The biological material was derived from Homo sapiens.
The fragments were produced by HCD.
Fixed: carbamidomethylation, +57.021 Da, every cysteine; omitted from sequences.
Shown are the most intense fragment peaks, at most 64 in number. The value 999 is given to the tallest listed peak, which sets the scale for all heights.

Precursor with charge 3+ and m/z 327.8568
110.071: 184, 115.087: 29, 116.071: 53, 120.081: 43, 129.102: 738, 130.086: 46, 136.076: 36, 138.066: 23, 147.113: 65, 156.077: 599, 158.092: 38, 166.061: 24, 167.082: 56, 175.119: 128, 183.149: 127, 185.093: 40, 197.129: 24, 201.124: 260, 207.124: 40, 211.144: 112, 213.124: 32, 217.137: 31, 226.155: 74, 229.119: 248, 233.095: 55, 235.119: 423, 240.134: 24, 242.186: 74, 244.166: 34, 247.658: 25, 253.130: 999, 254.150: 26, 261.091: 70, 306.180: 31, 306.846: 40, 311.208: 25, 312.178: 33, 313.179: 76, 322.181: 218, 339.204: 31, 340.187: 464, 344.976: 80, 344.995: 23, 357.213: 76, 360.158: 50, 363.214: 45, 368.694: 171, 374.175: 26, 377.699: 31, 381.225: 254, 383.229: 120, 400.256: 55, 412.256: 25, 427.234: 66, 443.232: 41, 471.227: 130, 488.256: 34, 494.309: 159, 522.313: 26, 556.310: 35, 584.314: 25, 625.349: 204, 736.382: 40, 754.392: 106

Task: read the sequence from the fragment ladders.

The neutral mass of the precursor (m/z 327.8568, 3+) is 980.549 Da.

Starting from water plus a proton (19.018), the y series reads from the C-terminus:
y1 156.077: +137.059 = H
y2 253.130: +97.053 = P
y3 381.225: +128.095 = K
y4 494.309: +113.084 = L/I
y5 625.349: +131.040 = M
y6 754.392: +129.043 = E
Between the last y ion and the whole peptide (MH+): 227.16 = a gap (could be K + V, in either order)

Take a proton (1.007) as the start and read the b series from the N-terminus:
b ion 357.213: +356.206 = an unresolved gap
b ion 488.256: +131.043 = M

Combined: {227.16}EMLKPH. These steps give only the mass of each gap. Any L could be I.

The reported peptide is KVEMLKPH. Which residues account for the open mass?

KV weighs 227.163, for the gap of 227.16.
Total: 980.548 Da calculated, 980.549 Da from the precursor.

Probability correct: 99%
Assignments:
mz,ion
253.130,y2
156.077,y1
340.187,b3-NH3
235.119,y2-H2O
201.124,internal VE-CO
381.225,y3
229.119,internal VE
322.181,precursor-NH3(3+)
625.349,y5
110.071,Imm-H
368.694,y6-H2O(2+)
494.309,y4
471.227,b4-NH3
211.144,b2-NH3
754.392,y6
313.179,y5(2+)
357.213,b3
242.186,internal LK
226.155,internal KP
261.091,internal EM
427.234,y7(2+)
233.095,internal EM-CO
360.158,internal VEM
363.214,y3-H2O
736.382,y6-H2O
488.256,b4
377.699,y6(2+)
339.204,b3-H2O
374.175,internal EML
584.314,b5-NH3
247.658,y4(2+)
138.066,y1-H2O